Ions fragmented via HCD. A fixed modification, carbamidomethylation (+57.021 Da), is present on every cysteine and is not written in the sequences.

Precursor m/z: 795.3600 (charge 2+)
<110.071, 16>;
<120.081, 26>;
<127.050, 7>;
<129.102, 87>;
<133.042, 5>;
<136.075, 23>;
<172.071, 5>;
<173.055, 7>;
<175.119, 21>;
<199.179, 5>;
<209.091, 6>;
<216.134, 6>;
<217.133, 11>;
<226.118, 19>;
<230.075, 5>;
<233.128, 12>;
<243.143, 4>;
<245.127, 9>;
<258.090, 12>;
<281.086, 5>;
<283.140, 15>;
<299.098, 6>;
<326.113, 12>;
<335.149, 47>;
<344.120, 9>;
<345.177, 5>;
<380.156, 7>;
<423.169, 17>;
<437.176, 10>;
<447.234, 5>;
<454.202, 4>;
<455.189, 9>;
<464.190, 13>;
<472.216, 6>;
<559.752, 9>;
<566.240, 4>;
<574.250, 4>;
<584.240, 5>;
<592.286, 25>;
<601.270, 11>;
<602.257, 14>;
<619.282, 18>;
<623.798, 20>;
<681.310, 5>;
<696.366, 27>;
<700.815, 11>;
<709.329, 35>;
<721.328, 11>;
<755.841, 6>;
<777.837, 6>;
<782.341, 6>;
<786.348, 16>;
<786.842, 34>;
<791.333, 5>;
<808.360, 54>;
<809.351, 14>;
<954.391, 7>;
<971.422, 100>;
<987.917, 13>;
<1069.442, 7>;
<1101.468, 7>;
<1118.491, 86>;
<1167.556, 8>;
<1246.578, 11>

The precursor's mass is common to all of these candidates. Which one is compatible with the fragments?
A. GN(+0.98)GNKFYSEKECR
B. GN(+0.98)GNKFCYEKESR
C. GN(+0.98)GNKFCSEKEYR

Chosen: A (GN(+0.98)GNKFYSEKECR). The counts of b and y ions that match are 18 for A, 12 for B and 12 for C.

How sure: 90%
Fragment matches: 120.08 imm F; 133.04 imm C(cam); 136.08 imm Y; 172.07 internal GN; 173.06 b2; 175.12 y1; 230.08 b3; 243.14 internal NK; 326.11 b4-H2O; 335.15 y2; 344.12 b4; 345.18 internal SEK; 447.23 internal GNKF; 454.20 b5-H2O; 455.19 b5-NH3; 464.19 y3; 472.22 b5; 559.75 y8^2+; 592.29 y4; 601.27 b6-H2O; 602.26 b6-NH3; 619.28 b6; 623.80 y9^2+; 700.82 y11-NH3^2+; 709.33 y11^2+; 721.33 y5; 782.34 b7; 786.35 precursor-H2O^2+; 786.84 precursor-NH3^2+; 791.33 y6-NH3; 808.36 y6; 954.39 y7-NH3; 971.42 y7; 1101.47 y8-NH3; 1118.49 y8; 1246.58 y9